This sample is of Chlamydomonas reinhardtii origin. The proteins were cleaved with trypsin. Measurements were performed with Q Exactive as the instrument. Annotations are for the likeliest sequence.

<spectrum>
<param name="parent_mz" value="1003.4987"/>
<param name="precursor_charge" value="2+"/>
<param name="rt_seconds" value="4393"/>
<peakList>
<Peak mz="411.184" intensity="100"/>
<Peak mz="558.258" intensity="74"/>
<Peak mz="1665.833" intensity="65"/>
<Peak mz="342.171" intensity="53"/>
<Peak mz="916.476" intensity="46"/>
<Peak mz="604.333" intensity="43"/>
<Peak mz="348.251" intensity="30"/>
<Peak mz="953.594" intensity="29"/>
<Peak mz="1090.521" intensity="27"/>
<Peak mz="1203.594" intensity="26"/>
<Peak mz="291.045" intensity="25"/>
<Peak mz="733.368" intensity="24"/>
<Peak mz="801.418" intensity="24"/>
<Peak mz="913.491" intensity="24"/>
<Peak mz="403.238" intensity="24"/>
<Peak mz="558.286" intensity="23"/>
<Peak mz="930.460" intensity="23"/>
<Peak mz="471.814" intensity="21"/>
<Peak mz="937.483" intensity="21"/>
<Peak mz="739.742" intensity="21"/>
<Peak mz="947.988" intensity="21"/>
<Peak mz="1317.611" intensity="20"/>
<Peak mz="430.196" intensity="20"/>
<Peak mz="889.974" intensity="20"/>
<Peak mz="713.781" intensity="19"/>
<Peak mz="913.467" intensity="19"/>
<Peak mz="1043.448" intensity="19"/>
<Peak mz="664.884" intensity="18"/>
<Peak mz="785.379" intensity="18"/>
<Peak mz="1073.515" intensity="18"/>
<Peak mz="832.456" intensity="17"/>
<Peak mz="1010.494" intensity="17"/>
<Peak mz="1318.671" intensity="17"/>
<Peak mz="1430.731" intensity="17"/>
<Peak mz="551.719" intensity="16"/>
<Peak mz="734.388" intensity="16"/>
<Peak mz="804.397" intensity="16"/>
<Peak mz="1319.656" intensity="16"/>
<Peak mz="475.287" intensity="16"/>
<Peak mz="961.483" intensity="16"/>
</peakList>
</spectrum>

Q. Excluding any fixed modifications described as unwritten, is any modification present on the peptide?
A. The answer is yes: acetylation on the N-terminus.

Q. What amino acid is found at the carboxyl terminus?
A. K, lysine.

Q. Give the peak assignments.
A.
y4 475.287
y5 +E 604.333
y6 +E 733.368
y7 +V 832.456
y8 +E 961.483
y9 +E 1090.521
y10 +L 1203.594
y12 +LN 1430.731
b3 +[Acetyl]-ADL 342.171
b8 916.476
b16 2+ 930.460
y9-NH3 1073.515
b4-H2O 411.184
b5-H2O 558.258
b7-H2O 785.379

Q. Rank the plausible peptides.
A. [Acetyl]-ADLSFLNLEEVEEEAKK (0.99)

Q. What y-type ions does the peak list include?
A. y4, y5, y6, y7, y8, y9, y10 and y12.